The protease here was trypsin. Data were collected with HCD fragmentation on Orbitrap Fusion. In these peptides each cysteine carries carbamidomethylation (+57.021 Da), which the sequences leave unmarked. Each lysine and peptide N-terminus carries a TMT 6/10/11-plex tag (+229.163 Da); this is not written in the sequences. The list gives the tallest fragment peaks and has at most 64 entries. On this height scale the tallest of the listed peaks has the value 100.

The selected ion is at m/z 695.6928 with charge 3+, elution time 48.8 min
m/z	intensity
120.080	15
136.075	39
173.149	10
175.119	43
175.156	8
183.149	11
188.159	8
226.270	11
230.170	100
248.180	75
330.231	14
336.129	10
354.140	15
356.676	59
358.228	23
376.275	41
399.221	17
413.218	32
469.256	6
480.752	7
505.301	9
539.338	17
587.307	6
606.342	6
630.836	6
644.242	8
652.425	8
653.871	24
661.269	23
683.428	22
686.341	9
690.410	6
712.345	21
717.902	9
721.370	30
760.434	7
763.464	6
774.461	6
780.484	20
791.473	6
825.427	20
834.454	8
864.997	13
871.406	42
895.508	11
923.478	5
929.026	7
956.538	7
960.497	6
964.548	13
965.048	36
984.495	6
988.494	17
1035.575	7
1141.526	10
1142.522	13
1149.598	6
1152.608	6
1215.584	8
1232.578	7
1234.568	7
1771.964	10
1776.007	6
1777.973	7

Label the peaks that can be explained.
136.08 -> imm(Y) | 175.12 -> y1 | 230.17 -> intact tag | 356.68 -> b4++ | 413.22 -> b5++ | 644.24 -> y5-NH3 | 661.27 -> y5 | 712.35 -> b4 | 825.43 -> b5 | 871.41 -> y7 | 960.50 -> a6 | 984.50 -> y8 | 988.49 -> b6

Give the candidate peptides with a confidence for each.
THEDLYIIPIPNCDR
Match probability: 0.99
Also possible: none close

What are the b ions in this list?
b4, b5 and b6.

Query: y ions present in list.
y1, y5, y7 and y8.

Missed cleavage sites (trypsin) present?
No, none.

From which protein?
Insulin-like growth factor-binding protein 4 (IGFBP4, P22692), residues 192 to 206.